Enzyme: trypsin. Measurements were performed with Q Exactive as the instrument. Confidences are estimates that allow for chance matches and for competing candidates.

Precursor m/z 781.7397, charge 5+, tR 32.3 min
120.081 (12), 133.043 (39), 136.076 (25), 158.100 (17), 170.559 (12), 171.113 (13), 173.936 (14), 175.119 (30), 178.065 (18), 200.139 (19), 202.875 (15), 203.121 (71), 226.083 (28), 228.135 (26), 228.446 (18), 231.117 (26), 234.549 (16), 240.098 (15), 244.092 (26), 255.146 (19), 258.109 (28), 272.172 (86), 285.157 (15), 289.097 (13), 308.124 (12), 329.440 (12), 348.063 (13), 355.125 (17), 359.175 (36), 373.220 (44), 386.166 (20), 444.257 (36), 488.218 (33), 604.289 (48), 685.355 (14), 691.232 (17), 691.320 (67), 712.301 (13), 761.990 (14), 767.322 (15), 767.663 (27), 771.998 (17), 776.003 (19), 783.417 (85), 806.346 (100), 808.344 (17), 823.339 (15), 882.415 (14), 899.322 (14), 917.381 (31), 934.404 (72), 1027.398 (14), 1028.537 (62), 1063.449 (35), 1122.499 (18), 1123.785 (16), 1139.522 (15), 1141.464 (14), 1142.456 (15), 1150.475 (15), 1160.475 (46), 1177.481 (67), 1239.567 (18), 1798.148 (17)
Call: MVQEQC[+57.0215]C[+57.0215]QNQLEELHC[+57.0215]ATGINLANEQDSC[+57.0215]ATPR
P(correct): 0.90
Elemental formula: C154H250N50O59S5
Theoretical neutral mass: 3903.6703 Da
Precursor mass error: -2.1 ppm
Explained intensity: 61%
Bond coverage: 13 of 32
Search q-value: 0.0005
Order not fixed by the main ion series: M1-V2, Q5-A23
Explained peaks: y7 806.346, y2 272.172, y8 934.404, a2 203.121, y6 691.320, y10 1177.481, y5 604.289, y10-NH3 1160.475, y3 373.220, immonium C(cam) 133.043, b3 359.175, y4 444.257, y9 1063.449, b4 488.218, y8-NH3 917.381, y1 175.119, int QE 258.109, int NE-H2O 226.083, b2 231.117, int NE 244.092, int VQ 228.135, int QEQ 386.166, y2-NH3 255.146, int VQ-CO 200.139, int QE-H2O 240.098, int GIN 285.157, int GI 171.113, int QC[+57.0215] 289.097